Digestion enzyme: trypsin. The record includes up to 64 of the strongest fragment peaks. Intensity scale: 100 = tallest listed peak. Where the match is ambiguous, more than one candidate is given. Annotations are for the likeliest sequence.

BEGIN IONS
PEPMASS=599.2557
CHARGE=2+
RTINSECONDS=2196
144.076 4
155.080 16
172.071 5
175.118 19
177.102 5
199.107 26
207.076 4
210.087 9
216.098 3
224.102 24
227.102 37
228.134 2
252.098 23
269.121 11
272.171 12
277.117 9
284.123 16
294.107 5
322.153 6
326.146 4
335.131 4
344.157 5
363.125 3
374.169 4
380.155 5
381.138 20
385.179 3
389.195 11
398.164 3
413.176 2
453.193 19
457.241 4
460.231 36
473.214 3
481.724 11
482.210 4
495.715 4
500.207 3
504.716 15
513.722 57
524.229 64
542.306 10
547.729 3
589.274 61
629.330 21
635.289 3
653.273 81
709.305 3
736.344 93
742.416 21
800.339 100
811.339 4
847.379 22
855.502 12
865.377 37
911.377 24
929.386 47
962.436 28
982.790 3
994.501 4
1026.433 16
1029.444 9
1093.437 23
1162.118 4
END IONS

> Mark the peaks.
144.076 a2, 155.080 int. GP, 172.071 b2, 175.118 y1, 199.107 int. PE-CO, 227.102 int. PE, 252.098 b3-NH3, 269.121 b3, 277.117 int. EF, 284.123 int. GPE, 322.153 y2, 374.169 int. PEF, 380.155 b4-H2O, 381.138 b4-NH3, 389.195 y3-CH4SO, 398.164 b4, 453.193 y3, 460.231 y4-CH4SO, 481.724 y8-CH4SO(2+), 504.716 y8-H2O(2+), 513.722 y8(2+), 524.229 y4, 589.274 y5-CH4SO, 653.273 y5, 736.344 y6-CH4SO, 800.339 y6, 865.377 y7-CH4SO, 911.377 y7-H2O, 929.386 y7, 962.436 y8-CH4SO, 1026.433 y8

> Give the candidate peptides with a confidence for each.
NGPEFEAMM(ox)R
Probability correct: 95%

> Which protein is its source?
SUPPRESSOR-OF-WHITE-APRICOT/SURP RNA-binding domain containing protein 1 (SWAP1, O49570), residues 140 to 149.

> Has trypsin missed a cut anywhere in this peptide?
None present.

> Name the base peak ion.
m/z 800.339 is labelled y6, which refers to the last 6 residues (FEAMMR), charge 1+.